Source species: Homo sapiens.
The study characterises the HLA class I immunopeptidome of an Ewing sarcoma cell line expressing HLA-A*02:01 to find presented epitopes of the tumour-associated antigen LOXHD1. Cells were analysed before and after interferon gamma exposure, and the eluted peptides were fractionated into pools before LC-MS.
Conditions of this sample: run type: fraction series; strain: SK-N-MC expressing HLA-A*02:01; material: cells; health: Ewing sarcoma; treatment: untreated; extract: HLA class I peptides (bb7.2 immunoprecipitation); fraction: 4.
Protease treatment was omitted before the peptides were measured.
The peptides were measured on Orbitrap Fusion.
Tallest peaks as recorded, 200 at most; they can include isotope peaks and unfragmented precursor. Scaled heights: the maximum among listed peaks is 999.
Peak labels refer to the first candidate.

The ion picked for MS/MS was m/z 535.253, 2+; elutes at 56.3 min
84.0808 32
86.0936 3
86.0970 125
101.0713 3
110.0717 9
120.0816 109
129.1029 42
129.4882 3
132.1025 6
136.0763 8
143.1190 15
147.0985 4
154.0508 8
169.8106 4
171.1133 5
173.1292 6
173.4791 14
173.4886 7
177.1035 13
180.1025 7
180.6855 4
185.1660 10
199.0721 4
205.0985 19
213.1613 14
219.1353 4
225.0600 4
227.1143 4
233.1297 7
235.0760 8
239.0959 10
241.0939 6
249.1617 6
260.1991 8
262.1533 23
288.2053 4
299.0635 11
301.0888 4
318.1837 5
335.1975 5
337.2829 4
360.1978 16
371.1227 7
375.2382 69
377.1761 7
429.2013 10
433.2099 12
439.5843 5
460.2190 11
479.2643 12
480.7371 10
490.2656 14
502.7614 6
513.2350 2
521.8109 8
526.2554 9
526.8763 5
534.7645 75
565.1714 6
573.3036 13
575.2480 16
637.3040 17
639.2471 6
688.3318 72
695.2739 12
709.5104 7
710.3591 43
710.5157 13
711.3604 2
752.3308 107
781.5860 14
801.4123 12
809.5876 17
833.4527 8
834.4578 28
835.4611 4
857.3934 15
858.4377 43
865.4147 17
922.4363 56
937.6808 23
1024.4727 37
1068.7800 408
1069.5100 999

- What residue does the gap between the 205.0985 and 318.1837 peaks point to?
  With a residue mass of 113.0841, leucine or isoleucine (L/I) matches the gap of 113.0852.

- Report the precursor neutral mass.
  A neutral mass of 1068.491 Da follows from (m/z − 1.00728) × 2.

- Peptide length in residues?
  It contains 9 residues.

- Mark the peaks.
  132.1025 -> y1 +I; 288.2053 -> y2 +R; 375.2382 -> y3 +S; 490.2656 -> y4 +D; 637.3040 -> y5 +M(+15.99); 752.3308 -> y6 +D; 865.4147 -> y7 +I; 922.4363 -> y8 +G; 205.0985 -> b2 +FG; 318.1837 -> b3 +I; 433.2099 -> b4 +D; 695.2739 -> b6 +M(+15.99)D; 573.3036 -> y5-CH4SO; 688.3318 -> y6-CH4SO; 801.4123 -> y7-CH4SO; 858.4377 -> y8-CH4SO; 177.1035 -> a2; 526.2554 -> p-H2O^2; 1069.5100 -> p; 86.0970 -> immonium L/I; 120.0816 -> immonium F

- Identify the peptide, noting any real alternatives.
  FGIDM(+15.99)DSRI (0.99)

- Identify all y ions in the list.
  y1, y2, y3, y4, y5, y6, y7 and y8.